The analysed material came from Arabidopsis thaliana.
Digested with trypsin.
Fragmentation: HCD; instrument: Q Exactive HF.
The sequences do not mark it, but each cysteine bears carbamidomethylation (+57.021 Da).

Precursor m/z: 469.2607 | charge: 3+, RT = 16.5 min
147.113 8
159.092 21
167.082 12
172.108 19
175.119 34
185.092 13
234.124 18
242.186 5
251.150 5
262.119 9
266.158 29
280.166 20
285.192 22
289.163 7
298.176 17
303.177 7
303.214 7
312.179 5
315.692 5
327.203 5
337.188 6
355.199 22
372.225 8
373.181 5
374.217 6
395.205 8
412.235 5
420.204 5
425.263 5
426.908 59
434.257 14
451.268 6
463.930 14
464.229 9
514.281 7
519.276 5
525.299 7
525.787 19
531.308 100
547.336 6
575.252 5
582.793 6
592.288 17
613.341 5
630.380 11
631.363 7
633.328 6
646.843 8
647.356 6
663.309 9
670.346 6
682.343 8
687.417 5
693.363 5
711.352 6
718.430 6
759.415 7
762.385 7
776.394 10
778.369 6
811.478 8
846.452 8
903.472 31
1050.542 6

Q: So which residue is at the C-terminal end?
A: Residue: arginine (R).

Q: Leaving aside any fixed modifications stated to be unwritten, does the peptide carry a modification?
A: No reportable modification.

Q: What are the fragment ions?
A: 531.308 is y4; 175.119 is y1; 903.472 is y8; 266.158 is y4++; 434.257 is y3; 630.380 is y5; 776.394 is b7; 846.452 is y7; 646.843 is y11++; 759.415 is y6; 514.281 is y4-NH3; 303.214 is y2; 1050.542 is y9; 582.793 is y10++; 647.356 is b6; 242.186 is b2; 315.692 is y5++

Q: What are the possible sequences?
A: IKNFGSEVPMKR
Conf.: 99%

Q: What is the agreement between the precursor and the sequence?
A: Theory gives m/z 469.2589; the error is then +3.9 ppm.

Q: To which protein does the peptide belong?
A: NADPH-dependent aldehyde reductase 1, chloroplastic (ChlADR1, Q9FZ42), residues 239 to 250 (shared; other genes: 2).

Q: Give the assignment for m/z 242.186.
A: m/z: 242.186 | Ion: b2 | Description: the first 2 residues (IK), charge 1+